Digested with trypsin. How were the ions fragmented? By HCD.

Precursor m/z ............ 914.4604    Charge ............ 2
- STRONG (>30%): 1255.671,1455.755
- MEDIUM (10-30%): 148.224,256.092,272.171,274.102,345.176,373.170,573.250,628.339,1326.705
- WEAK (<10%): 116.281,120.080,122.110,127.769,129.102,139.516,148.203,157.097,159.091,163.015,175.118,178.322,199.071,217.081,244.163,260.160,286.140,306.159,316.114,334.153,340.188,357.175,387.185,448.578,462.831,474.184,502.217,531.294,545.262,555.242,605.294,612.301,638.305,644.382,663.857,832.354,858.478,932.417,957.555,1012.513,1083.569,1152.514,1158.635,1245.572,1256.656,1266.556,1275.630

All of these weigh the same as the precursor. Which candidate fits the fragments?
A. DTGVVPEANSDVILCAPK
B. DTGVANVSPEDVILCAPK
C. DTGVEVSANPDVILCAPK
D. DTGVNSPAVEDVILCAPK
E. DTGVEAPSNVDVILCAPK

E. The counts of b and y ions that match are 8 for A, 8 for B, 11 for C, 8 for D and 16 for E.

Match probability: 99%
Annotation: y2 244.163; y5 531.294; y6 644.382; y8 858.478; y9 957.555; y11 1158.635; y12 1255.671; y12++ 628.339; y13 1326.705; y13++ 663.857; y14 1455.755; b2 217.081; b3 274.102; b4 373.170; b5 502.217; b6 573.250; y1-H2O 129.102; b2-H2O 199.071; b3-H2O 256.092; b6-H2O 555.242; a4 345.176; int. GV 157.097; int. GVE 286.140; int. GVEA 357.175; int. TGVE 387.185; int. PSNVDV 612.301